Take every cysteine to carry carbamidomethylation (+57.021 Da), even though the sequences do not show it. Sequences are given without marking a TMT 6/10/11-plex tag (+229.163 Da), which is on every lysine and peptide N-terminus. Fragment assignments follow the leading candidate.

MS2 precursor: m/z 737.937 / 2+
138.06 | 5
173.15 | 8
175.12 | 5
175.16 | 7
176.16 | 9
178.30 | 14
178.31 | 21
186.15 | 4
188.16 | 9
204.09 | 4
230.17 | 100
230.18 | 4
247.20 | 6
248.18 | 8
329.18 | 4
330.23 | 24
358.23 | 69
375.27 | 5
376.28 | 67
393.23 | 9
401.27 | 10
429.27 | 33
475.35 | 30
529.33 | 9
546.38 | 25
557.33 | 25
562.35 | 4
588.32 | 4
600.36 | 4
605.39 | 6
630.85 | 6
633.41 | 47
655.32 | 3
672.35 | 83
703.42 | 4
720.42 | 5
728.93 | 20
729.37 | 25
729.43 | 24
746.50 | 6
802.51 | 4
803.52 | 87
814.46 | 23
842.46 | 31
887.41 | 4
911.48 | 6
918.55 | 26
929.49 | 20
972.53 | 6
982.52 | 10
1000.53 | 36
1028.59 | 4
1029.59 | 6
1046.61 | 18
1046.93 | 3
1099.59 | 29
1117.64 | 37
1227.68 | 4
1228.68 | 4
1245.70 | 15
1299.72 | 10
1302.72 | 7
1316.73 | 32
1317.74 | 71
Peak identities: y1 at 376.28, y2 at 475.35, y3 at 546.38, y4 at 633.41, y5 at 746.50, y6 at 803.52, y7 at 918.55, y8 at 1046.61, y9 at 1117.64, b1 at 358.23, b2 at 429.27, b3 at 557.33, b4 at 672.35, b5 at 729.37, b6 at 842.46, b7 at 929.49, b8 at 1000.53, b9 at 1099.59, y8-H2O at 1028.59, y8-NH3 at 1029.59, b4-NH3 at 655.32, b7-H2O at 911.48, b8-H2O at 982.52, a1 at 330.23, a2 at 401.27, a3 at 529.33, a6 at 814.46, a8 at 972.53, precursor-H2O(2+) at 728.93, precursor-NH3(2+) at 729.43, int(GISA) at 329.18, whole tag at 230.17
Interpretation: QAQDGISAVK [99%]
Formula: C58[13C]8H113N15[15N]2O20; Calculated monoisotopic mass: 1473.8557 Da; Explained intensity: 76%; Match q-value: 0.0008; Neutral mass: 1473.859 Da; Termini: one end was not made by the enzyme; Order not shown by the fragments: none

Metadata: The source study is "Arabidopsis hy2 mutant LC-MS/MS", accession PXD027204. Sample: Arabidopsis thaliana. Conditions of this sample: strain: Col-4; material: seedlings; genotype: wild type; medium: half-strength Murashige and Skoog, 1% sucrose, agar; fraction: 5. Proteins were digested with trypsin. Fragment spectra were generated by HCD and measured on Orbitrap Fusion Lumos.